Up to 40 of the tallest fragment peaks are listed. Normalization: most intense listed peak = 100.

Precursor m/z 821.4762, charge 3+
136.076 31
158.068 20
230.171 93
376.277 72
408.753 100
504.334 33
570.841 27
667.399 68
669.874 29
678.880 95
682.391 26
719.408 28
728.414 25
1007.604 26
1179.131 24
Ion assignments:
* 376.277 = y1 +K[+229.1629]
* 504.334 = y2 +Q
* 667.399 = y3 +Y
* 1007.604 = y6 +VQL
* 408.753 = b3^2 +[+229.1629]-NK[+229.1629]D
* 570.841 = b6^2 +PLN
* 678.880 = b8^2 +ES
* 728.414 = b9^2 +V
* 669.874 = b8-H2O^2
* 719.408 = b9-H2O^2
* 136.076 = immonium Y
* 230.171 = cleaved tag
Best match: [+229.1629]-NK[+229.1629]DPLNESVVQLYQK[+229.1629] - confident, 99%
Modified residues: a TMT 6/10/11-plex tag on the N-terminus, a TMT 6/10/11-plex tag on K2 and a TMT 6/10/11-plex tag on K15
Error: -3.3 ppm
Explained intensity: 90%
Bond coverage: 7 of 14
Measured neutral mass: 2461.407 Da
Residues the ladder does not order: N1-D3, P4-N6, E7-S8, V10-L12

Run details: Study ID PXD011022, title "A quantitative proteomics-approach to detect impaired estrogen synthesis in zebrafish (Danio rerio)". Taxon: Danio rerio. Sample details: material: testis; time: 21 days exposure. Peptides were produced with trypsin as the protease. The experiment used Q Exactive as its mass spectrometer.